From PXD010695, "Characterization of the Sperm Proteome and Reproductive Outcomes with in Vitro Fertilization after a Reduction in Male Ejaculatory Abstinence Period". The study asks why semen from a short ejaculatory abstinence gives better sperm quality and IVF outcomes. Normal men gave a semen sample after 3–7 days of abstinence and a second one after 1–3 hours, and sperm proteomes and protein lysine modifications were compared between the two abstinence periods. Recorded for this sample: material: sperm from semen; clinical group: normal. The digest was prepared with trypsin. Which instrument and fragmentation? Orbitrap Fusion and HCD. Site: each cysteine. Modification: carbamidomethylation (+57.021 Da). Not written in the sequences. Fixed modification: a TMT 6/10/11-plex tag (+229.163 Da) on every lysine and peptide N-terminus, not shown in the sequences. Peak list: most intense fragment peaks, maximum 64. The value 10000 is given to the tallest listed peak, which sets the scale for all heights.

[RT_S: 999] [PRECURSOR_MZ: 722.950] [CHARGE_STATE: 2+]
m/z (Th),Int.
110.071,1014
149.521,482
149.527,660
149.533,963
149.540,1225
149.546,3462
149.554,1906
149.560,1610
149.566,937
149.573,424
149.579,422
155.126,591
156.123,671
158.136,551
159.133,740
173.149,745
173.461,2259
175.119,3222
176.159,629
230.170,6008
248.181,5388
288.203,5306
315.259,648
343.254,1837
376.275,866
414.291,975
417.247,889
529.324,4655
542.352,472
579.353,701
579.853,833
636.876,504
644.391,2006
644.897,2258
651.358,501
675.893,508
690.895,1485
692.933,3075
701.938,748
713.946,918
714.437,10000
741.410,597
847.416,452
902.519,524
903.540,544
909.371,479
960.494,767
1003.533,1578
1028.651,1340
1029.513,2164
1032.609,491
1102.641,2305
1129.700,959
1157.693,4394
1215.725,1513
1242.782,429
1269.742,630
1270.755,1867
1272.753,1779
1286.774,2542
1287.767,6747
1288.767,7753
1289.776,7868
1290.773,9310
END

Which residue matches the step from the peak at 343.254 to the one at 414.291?
Gap: 71.037 | Match: alanine (A) | Residue mass: 71.037

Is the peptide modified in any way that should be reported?
No, nothing to report.

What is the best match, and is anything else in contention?
LAQKEELR (99%)

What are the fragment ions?
175.12 → y1
230.17 → whole tag
288.20 → y2
315.26 → a1
343.25 → b1
414.29 → b2
417.25 → y3
542.35 → b3
579.35 → b6(2+)
579.85 → b6(2+)+i
713.95 → prec-H2O(2+)
714.44 → prec-NH3(2+)
903.54 → y5
1028.65 → b5
1102.64 → y7
1129.70 → a6
1157.69 → b6

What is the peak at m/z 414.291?
The m/z 414.291 peak is b2, meaning the first 2 residues (LA), charge 1+.

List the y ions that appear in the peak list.
y1, y2, y3, y5 and y7.

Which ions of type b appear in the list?
b1, b2, b3, b5 and b6.

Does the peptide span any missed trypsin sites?
1, on the C-terminal side of K4.